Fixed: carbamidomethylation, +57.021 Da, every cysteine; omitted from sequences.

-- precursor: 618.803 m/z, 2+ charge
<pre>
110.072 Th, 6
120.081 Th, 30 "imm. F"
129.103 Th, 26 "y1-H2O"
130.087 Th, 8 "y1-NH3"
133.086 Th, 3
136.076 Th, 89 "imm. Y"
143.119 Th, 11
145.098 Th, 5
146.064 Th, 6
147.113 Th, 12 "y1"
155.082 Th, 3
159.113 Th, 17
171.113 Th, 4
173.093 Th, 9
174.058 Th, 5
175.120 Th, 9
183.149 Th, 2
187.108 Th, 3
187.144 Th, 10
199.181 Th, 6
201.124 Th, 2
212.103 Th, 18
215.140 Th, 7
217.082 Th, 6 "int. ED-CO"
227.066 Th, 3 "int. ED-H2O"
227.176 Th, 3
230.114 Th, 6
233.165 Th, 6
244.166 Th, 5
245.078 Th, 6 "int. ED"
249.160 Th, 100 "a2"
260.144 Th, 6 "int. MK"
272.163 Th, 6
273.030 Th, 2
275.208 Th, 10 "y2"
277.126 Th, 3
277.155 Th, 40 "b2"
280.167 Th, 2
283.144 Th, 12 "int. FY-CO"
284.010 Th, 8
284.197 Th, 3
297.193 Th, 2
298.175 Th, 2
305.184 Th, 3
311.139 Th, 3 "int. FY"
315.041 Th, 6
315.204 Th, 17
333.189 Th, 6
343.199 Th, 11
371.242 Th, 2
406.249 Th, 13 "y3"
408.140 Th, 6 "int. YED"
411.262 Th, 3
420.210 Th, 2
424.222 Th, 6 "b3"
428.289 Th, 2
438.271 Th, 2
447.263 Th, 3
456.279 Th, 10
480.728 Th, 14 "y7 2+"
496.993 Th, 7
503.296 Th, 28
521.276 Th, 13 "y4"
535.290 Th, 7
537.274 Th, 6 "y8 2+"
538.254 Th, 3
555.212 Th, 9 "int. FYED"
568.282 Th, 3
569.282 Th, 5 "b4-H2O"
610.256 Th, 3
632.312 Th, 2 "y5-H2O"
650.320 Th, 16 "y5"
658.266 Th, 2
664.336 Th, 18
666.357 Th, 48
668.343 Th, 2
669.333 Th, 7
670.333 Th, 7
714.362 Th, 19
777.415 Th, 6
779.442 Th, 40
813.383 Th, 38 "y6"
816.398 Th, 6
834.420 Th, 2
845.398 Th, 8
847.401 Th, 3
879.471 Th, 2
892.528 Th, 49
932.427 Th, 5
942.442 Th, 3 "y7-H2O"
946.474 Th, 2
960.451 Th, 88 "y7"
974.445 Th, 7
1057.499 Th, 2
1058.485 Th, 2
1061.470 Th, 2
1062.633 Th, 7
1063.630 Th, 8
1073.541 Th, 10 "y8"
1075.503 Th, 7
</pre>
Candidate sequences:
  YLFYEDMKK - 99%
Chemical formula: C59H85N11O16S
Theoretical neutral mass: 1235.5896 Da
Cleavages seen: 8 of 8
Measured neutral mass: 1235.591 Da

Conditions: The sample was obtained from Homo sapiens. Ions fragmented via HCD.